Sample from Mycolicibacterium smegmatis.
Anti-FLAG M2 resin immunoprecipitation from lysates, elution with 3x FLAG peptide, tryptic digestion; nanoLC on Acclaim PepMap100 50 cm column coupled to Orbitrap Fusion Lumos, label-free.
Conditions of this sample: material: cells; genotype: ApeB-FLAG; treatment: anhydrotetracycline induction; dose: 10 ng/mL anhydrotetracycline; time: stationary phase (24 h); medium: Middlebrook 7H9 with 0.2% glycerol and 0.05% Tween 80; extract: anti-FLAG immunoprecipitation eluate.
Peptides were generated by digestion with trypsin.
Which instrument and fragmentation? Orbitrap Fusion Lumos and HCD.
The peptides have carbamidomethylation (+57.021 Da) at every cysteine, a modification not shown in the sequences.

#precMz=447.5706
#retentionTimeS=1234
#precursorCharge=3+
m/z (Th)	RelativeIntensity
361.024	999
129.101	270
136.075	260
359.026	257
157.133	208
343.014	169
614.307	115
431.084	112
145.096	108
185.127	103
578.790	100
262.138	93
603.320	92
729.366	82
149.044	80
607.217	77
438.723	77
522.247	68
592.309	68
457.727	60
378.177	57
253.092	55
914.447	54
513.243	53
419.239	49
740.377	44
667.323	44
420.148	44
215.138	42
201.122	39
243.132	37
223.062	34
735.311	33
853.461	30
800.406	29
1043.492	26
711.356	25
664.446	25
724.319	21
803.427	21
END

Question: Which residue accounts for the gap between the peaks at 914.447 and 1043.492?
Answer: For a gap of 129.045, the match is glutamate (E), with residue mass 129.043.

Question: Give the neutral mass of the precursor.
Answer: Take the m/z, subtract 1.00728, multiply what remains by 3, and you get 1339.690 Da.

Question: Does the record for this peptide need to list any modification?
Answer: No modifications to list.

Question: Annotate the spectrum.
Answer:
m/z 378.177: y_3
m/z 592.309: y_5
m/z 729.366: y_6
m/z 800.406: y_7
m/z 914.447: y_8
m/z 457.727: y_8^2
m/z 1043.492: y_9
m/z 522.247: y_9^2
m/z 578.790: y_10^2
m/z 614.307: y_11^2
m/z 185.127: b_2
m/z 129.101: y_1-H2O
m/z 201.122: y_2-NH3
m/z 711.356: y_6-H2O
m/z 513.243: y_9-H2O^2
m/z 157.133: a_2

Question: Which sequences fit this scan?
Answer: {"IALENAHTICAK": "99%"}

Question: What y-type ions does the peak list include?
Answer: y3, y5, y6, y7, y8, y9, y10 and y11.

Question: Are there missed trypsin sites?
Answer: None.